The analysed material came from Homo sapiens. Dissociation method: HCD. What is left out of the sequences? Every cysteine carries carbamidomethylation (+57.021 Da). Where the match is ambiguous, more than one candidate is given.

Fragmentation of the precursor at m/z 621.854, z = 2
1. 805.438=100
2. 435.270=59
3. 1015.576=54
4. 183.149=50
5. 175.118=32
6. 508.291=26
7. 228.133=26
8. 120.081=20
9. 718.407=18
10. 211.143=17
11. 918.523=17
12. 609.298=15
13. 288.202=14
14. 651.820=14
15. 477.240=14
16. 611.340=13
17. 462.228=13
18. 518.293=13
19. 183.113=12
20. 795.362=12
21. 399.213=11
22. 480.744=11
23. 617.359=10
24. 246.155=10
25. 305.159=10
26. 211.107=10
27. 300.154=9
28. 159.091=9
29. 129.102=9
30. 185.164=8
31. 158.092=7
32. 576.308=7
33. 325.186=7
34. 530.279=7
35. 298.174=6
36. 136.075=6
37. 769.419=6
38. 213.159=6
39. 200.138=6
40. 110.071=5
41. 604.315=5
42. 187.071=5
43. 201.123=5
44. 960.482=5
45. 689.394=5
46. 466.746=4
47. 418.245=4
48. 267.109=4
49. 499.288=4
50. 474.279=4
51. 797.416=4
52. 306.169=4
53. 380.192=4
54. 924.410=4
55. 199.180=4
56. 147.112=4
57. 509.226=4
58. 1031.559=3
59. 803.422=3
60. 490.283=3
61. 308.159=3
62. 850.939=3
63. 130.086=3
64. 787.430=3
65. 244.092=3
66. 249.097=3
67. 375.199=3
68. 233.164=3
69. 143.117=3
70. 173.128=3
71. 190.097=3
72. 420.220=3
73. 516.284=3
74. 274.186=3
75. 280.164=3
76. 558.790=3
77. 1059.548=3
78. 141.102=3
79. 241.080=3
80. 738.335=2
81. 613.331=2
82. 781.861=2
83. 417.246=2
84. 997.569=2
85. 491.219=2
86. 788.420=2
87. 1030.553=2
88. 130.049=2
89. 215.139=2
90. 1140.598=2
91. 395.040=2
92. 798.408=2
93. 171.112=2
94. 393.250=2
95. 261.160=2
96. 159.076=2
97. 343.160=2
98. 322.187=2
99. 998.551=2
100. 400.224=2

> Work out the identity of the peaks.
175.12 y1 +R, 288.20 y2 +L, 417.25 y3 +E, 518.29 y4 +T, 617.36 y5 +V, 718.41 y6 +T, 805.44 y7 +S, 918.52 y8 +I, 1015.58 y9 +P, 508.29 y9(2+), 228.13 b2 +LN, 325.19 b3 +P, 158.09 y1-17, 787.43 y7-18, 997.57 y9-18, 998.55 y9-17, 499.29 y9-18(2+), 211.11 b2-17, 308.16 b3-17, 200.14 a2, 173.13 internal-IS-28, 183.11 internal-IS-18, 183.15 internal-PI-28, 201.12 internal-IS, 211.14 internal-PI, 280.16 internal-PIS-18, 298.17 internal-PIS

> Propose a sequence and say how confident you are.
LNPISTVTELR (confident, 99%)

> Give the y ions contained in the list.
y1, y2, y3, y4, y5, y6, y7, y8 and y9.

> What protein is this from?
T-complex protein 1 subunit delta (CCT4, P50991), residues 471 to 481.